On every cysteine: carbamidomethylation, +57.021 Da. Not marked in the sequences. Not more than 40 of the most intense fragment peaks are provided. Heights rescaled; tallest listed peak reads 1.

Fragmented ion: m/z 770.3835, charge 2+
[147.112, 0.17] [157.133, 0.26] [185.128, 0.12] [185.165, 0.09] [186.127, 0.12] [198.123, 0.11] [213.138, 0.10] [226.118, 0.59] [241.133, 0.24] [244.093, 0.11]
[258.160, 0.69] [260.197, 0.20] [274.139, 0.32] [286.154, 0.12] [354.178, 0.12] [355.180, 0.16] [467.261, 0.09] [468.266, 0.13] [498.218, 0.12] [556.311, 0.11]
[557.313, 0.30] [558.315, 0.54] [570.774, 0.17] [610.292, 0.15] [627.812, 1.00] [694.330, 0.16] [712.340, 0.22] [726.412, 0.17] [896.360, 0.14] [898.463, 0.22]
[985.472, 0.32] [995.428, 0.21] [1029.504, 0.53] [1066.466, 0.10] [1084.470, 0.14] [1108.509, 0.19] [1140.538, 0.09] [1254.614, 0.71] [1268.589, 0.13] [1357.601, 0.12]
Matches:
  WVPQMGDHTEVLK (99%)
Error: -1.8 ppm; Explained intensity: 50%; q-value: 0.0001; Protein: Hydroxymethylglutaryl-CoA lyase, mitochondrial (HMGCL, P35914); Protein positions: 81-93; Species: Homo sapiens; Residues whose order the peaks leave open: W1-V2, P3-Q4, G6-D7, H8-V11
Marked peaks: {"147.11": "y1", "260.20": "y2", "726.41": "y6", "898.46": "y8", "1029.50": "y9", "1254.61": "y11", "627.81": "y11^2+", "286.15": "b2", "1140.54": "y10-NH3", "570.77": "y10-NH3^2+", "258.16": "a2", "198.12": "internal PQ-CO", "226.12": "internal PQ"}

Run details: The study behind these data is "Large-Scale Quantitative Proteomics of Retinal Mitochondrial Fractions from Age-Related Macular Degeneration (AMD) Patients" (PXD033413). The sample analysed here came from Homo sapiens. The protein sample was treated with trypsin for digestion. Acquisition instrument: Orbitrap Fusion Lumos.